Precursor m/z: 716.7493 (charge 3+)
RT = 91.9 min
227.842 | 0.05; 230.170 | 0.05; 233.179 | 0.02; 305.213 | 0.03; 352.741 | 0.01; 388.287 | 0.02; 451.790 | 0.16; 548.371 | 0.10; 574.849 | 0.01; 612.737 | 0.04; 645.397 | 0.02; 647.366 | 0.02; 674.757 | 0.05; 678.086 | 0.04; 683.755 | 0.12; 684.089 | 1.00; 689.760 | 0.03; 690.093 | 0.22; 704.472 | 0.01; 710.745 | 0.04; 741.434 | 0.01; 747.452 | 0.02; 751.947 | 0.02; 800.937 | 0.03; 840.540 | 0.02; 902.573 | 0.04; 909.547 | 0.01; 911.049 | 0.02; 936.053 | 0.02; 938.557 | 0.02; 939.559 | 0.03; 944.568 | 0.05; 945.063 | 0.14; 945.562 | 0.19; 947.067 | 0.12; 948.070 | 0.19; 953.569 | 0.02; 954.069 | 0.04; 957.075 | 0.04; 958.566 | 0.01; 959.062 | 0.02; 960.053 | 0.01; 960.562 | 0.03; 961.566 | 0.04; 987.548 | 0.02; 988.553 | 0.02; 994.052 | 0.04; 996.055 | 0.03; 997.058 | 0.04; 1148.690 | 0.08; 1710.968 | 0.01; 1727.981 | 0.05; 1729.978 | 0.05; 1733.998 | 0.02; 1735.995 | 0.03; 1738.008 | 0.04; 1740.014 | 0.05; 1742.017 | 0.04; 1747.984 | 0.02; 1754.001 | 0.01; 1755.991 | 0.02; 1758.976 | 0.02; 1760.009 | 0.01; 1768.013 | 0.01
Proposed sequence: [Acetyl]-GDK[TMTpro]K[TMTpro]S[Phospho]PTRPK[TMTpro]
ID confidence: probable
Not ruled out: nothing close
Mods: acetylation on the N-terminus, a TMTpro tag on K3, a TMTpro tag on K4, phosphorylation on S5 and a TMTpro tag on K10
Theoretical neutral mass: 2147.2285 Da
Precursor mass error: -1.1 ppm
Bond coverage: 5 of 9
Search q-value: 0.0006
Precursor neutral mass: 2147.226 Da
Order taken from the database: G1-D2, K4-S5, P6-T7, P9-K10
Fragment assignments: [(305.213, "intact tag"), (352.741, "y3^2+"), (451.790, "y5^2+"), (548.371, "y2"), (574.849, "b5-H3PO4^2+"), (645.397, "y8^3+"), (647.366, "b3"), (684.089, "prec-H3PO4^3+"), (704.472, "y3"), (710.745, "prec-H2O^3+"), (751.947, "b8-H3PO4^2+"), (800.937, "b8^2+"), (902.573, "y5"), (1148.690, "b5-H3PO4")]

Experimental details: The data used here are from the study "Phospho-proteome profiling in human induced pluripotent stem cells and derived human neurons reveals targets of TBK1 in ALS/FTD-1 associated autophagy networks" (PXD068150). The sample was sourced from Homo sapiens. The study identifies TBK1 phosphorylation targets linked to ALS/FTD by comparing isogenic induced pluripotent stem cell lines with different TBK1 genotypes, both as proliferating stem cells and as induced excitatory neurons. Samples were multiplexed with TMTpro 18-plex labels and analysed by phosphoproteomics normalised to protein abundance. Sample conditions: method: TMTpro 18-plex, Orbitrap HCD MS2. Enzymatic digestion was performed using trypsin. Note that fragmentation was by HCD.